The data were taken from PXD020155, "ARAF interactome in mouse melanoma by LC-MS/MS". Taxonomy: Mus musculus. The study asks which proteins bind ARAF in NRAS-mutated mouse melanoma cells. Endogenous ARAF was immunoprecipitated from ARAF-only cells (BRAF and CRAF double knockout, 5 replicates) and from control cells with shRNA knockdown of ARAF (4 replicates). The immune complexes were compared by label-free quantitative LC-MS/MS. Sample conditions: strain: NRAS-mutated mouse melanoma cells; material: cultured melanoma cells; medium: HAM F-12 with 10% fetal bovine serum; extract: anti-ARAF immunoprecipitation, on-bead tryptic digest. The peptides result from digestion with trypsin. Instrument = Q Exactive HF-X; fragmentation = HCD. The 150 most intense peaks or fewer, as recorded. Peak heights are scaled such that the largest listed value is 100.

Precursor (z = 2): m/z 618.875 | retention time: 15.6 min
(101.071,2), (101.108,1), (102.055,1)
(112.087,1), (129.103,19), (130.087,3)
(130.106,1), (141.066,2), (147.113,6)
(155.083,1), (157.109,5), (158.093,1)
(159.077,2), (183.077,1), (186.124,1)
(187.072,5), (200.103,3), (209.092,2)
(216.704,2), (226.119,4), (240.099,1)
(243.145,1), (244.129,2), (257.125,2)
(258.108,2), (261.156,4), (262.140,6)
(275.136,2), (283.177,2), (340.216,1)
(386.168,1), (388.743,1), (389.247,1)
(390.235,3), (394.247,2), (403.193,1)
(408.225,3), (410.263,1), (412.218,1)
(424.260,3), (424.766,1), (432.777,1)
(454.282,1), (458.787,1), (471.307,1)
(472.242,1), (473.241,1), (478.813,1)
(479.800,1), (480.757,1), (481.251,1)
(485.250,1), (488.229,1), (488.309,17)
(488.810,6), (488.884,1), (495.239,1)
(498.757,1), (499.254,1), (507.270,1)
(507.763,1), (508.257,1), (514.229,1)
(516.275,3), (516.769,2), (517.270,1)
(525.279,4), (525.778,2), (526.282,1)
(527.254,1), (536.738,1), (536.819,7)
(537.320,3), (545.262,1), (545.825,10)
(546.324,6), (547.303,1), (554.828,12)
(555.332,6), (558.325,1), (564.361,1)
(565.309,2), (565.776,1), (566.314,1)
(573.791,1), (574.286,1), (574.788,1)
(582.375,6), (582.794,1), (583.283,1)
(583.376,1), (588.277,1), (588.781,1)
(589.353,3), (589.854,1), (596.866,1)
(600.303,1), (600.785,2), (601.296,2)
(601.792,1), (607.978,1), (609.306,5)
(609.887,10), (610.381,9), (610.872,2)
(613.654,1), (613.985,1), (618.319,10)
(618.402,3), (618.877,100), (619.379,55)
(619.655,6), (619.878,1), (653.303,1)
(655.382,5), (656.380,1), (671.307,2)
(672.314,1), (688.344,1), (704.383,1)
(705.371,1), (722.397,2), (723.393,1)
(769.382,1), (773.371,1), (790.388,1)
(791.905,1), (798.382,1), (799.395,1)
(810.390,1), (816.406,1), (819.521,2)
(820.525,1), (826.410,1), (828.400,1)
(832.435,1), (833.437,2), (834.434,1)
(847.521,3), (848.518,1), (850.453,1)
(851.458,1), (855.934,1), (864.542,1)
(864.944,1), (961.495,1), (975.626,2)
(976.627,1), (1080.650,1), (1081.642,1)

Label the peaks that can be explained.
147.113 y1 | 262.140 y2 | 390.235 y3 | 558.325 y5 | 655.382 y6 | 1080.650 y10 | 454.282 b4 | 582.375 b5 | 340.216 b6^2 | 388.743 b7^2 | 847.521 b8 | 424.260 b8^2 | 975.626 b9 | 488.309 b9^2 | 545.825 b10^2 | 129.103 y1-H2O | 130.087 y1-NH3 | 244.129 y2-H2O | 564.361 b5-H2O | 283.177 b5-NH3^2 | 479.800 b9-NH3^2 | 536.819 b10-H2O^2 | 819.521 a8 | 618.877 precursor^2 | 394.247 internal KPPA | 412.218 internal PAKD | 101.108 imm K | 112.087 imm R-NH3 | 130.106 y1-H2O+i | 389.247 b7^2+i | 424.766 b8^2+i | 488.810 b9^2+i | 537.320 b10-H2O^2+i | 546.324 b10^2+i | 583.376 b5+i | 619.379 precursor^2+i | 619.878 precursor^2+2i | 656.380 y6+i | 820.525 a8+i | 848.518 b8+i | 976.627 b9+i

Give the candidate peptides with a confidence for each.
RPVTKPPAKDK
Est. probability: 0.99
Competing matches: n/a